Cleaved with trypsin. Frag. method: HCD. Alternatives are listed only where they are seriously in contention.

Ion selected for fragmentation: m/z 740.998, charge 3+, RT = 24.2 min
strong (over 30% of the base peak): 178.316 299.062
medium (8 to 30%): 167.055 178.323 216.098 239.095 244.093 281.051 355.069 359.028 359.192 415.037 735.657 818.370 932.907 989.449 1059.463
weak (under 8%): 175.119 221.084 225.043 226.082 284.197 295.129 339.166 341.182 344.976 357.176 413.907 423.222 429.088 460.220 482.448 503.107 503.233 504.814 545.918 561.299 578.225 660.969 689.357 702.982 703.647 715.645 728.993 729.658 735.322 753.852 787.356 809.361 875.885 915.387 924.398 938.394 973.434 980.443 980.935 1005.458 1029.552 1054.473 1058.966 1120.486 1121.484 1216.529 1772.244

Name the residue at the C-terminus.
Arginine (R)

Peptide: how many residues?
It contains 18 residues.

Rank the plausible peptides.
* NELNDERVMDSNDQEKER - 0.99

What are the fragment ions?
175.119 -> y1, 561.299 -> y4, 689.357 -> y5, 1005.458 -> y8, 503.233 -> y8(2+), 1120.486 -> y9, 753.852 -> y12(2+), 818.370 -> y13(2+), 875.885 -> y14(2+), 932.907 -> y15(2+), 989.449 -> y16(2+), 702.982 -> y17(3+), 244.093 -> b2, 357.176 -> b3, 1216.529 -> b10, 787.356 -> y6-17, 809.361 -> y13-18(2+), 924.398 -> y15-17(2+), 980.443 -> y16-18(2+), 980.935 -> y16-17(2+), 226.082 -> b2-18, 339.166 -> b3-18, 216.098 -> a2, 735.322 -> p-17(3+), 1121.484 -> y9 isotope